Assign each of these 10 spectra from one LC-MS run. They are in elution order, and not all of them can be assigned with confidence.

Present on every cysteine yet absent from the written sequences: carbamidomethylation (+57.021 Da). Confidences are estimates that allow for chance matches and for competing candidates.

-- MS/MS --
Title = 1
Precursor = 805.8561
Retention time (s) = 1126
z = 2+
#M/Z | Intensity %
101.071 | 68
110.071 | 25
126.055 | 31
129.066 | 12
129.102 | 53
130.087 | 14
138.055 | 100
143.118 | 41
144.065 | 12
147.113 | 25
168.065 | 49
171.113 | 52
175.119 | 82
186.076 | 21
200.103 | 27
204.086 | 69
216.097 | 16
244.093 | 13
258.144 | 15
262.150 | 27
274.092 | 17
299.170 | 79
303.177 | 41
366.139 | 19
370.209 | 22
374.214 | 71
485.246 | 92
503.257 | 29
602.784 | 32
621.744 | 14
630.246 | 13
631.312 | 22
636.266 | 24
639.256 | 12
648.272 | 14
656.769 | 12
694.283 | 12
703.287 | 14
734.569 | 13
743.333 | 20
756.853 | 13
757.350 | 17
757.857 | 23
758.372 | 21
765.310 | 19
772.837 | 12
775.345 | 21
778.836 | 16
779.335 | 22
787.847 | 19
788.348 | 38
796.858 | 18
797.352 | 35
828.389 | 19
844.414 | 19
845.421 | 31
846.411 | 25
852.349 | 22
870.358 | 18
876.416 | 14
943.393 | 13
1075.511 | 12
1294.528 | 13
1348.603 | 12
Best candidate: no peptide assigned

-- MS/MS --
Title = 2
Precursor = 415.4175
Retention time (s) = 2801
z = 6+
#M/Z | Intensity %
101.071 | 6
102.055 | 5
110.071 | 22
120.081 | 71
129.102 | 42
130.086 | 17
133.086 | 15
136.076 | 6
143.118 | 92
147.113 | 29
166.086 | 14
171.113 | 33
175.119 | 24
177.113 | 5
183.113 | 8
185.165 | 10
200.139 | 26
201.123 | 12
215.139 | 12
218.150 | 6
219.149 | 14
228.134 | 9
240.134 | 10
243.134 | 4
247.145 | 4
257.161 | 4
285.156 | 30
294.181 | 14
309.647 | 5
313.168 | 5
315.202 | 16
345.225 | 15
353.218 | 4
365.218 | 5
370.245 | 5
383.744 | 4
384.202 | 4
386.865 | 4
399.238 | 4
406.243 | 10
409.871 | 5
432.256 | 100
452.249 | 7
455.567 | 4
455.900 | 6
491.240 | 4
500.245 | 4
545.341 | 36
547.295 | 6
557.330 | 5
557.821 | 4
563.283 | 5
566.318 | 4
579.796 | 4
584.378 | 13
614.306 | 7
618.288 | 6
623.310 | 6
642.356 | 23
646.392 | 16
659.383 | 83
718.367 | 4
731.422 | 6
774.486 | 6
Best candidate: no reliable match

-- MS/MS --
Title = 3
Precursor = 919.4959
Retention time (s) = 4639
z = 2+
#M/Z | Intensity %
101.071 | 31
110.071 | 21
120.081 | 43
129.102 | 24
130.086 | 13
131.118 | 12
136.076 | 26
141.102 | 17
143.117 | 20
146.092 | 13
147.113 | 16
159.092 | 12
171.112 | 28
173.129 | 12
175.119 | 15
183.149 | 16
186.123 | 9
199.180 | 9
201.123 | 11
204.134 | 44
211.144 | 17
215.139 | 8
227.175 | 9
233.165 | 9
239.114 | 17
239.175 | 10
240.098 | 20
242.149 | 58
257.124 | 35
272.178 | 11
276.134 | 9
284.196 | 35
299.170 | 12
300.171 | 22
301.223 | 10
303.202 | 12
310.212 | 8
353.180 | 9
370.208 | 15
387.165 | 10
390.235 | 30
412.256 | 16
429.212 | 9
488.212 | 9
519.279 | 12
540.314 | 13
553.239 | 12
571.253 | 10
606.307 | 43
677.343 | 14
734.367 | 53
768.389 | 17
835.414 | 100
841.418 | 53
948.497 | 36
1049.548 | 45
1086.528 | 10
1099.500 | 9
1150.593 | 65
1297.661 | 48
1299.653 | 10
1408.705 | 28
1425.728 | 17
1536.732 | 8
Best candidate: unknown

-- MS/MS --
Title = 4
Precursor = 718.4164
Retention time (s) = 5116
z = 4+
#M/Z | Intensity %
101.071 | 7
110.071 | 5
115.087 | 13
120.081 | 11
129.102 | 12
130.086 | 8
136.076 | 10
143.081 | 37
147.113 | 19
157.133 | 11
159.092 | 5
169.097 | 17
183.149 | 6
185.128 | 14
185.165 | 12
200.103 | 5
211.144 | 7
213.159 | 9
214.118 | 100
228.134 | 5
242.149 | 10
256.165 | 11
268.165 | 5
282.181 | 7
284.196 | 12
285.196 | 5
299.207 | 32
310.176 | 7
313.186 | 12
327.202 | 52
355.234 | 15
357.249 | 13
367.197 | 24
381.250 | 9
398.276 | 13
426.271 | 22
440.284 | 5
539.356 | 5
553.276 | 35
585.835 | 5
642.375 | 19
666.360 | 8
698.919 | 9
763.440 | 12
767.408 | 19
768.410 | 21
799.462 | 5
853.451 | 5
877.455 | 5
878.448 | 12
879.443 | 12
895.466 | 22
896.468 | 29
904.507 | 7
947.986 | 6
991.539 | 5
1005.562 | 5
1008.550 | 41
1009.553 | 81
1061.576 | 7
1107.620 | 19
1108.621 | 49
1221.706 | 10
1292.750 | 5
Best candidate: none found
Seems to contain ions of: AAALVLQTIWGYK (2+), giving b2+ 143.081, y1+ 147.113, b3+ 214.118, y2+ 310.176, b4+ 327.202, y3+ 367.197, b5+ 426.271, b6+ 539.356, y4+ 553.276, y5+ 666.360, y6+ 767.408, y7+ 895.466, y8+ 1008.550, y9+ 1107.620

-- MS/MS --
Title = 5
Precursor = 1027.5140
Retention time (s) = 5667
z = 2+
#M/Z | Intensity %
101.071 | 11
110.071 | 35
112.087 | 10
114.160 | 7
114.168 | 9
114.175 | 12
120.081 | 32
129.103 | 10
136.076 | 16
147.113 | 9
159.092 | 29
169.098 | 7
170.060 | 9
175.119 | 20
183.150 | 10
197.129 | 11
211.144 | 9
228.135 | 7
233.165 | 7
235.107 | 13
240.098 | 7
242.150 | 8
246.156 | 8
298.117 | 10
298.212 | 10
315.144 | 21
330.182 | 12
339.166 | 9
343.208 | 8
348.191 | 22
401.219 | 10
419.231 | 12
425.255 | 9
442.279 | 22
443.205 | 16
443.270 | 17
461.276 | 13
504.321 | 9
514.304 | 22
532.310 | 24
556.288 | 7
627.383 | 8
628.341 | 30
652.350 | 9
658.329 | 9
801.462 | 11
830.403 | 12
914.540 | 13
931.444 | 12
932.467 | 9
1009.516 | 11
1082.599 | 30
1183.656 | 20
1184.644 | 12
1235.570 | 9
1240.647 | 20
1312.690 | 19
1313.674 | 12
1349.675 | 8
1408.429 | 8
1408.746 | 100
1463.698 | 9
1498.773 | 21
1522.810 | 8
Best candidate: no peptide assigned

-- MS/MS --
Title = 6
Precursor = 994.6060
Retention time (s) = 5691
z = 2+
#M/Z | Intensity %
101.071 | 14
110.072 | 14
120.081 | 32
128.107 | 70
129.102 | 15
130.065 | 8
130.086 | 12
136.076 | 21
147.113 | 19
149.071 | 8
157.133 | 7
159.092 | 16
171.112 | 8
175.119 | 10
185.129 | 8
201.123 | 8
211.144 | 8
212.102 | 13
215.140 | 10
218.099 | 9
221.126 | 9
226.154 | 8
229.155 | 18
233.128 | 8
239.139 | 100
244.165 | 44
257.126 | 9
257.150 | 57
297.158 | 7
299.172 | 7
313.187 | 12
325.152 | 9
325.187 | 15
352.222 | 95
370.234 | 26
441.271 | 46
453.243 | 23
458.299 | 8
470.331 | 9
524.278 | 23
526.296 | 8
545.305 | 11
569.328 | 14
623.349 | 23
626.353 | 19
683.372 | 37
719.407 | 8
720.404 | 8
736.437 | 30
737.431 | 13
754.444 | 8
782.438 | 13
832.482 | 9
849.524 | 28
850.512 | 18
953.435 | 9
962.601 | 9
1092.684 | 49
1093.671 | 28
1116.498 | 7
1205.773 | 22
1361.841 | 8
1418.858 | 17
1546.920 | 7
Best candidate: no confident match

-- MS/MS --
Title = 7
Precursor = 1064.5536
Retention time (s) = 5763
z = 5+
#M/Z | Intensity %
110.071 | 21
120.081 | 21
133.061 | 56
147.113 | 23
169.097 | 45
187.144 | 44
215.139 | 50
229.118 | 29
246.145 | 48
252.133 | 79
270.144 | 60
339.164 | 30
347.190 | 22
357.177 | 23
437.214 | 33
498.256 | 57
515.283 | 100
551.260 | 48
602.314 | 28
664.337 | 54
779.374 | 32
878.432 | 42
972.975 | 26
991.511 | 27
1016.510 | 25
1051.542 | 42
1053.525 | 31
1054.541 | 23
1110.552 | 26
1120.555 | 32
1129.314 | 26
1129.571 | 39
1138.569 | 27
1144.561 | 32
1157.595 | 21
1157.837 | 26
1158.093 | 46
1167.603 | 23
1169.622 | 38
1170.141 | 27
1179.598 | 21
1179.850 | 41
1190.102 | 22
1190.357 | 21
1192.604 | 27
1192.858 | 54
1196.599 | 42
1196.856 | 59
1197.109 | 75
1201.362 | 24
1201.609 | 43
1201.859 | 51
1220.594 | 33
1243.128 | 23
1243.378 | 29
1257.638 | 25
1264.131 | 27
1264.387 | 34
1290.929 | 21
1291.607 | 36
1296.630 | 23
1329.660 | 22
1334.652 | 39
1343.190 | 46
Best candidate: no peptide assigned

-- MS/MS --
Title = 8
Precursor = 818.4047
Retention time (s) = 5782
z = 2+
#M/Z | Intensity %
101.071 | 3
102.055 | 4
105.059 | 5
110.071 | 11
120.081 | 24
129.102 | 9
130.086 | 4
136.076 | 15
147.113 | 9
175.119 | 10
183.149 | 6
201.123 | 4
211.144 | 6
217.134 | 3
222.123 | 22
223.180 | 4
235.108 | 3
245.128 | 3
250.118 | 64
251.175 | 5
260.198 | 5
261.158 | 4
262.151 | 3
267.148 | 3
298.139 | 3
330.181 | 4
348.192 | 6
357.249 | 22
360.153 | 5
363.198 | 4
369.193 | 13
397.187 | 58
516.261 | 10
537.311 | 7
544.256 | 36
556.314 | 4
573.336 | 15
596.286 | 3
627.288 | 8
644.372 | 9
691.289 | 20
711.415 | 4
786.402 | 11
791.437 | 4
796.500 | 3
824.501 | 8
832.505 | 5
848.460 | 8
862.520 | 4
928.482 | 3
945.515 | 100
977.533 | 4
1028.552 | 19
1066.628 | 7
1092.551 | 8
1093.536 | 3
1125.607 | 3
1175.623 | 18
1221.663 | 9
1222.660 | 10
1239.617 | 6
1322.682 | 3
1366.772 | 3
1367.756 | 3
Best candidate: unidentified

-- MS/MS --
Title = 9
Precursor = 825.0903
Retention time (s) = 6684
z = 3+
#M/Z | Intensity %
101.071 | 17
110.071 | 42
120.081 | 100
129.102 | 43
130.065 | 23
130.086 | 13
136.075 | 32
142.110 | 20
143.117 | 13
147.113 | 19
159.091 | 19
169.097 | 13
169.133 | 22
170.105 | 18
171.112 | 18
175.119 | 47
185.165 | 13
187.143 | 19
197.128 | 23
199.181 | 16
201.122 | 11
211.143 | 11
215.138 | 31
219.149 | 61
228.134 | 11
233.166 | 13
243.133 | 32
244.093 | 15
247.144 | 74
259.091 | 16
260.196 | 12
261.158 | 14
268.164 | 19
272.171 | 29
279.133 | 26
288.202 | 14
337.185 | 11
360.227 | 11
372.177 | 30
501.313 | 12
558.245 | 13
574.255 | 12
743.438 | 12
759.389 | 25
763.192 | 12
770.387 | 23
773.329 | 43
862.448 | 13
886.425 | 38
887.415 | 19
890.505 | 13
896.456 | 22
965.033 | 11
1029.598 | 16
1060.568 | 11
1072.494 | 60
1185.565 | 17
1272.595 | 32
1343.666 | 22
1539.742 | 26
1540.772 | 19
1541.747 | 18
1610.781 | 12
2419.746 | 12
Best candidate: no confident match

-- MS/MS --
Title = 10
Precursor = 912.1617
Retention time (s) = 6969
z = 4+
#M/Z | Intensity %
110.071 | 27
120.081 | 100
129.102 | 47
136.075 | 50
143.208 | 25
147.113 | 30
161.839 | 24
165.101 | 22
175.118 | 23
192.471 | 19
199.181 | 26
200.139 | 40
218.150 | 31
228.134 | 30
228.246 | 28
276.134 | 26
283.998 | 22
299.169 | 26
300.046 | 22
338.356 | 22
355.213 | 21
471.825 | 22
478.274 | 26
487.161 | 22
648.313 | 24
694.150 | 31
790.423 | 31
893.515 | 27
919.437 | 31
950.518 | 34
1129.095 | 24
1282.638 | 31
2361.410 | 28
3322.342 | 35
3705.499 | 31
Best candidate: no reliable match

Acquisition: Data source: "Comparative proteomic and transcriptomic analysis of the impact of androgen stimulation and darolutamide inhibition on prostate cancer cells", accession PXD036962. The sample comes from Homo sapiens. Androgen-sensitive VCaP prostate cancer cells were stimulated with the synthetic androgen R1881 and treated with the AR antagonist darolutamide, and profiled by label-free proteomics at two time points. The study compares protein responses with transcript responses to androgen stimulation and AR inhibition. Sample conditions: strain: VCaP; material: prostate cancer cell line. Cleavage enzyme: trypsin. Acquisition details: instrument Q Exactive Plus, fragmentation HCD.